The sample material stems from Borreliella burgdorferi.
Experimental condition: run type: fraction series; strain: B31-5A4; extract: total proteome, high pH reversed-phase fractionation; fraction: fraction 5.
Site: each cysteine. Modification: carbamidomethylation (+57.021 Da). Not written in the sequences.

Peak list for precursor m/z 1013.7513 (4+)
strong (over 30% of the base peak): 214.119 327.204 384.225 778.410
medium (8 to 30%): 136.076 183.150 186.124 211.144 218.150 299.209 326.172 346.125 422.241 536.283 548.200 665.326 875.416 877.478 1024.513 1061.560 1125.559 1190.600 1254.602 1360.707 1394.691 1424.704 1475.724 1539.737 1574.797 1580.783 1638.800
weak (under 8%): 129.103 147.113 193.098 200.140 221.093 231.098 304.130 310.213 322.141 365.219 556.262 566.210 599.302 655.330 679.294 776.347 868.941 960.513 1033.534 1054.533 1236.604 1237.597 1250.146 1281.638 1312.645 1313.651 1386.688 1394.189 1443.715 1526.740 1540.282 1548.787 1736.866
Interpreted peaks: none
Candidate peptides: unknown
Precursor neutral mass: 4050.976 Da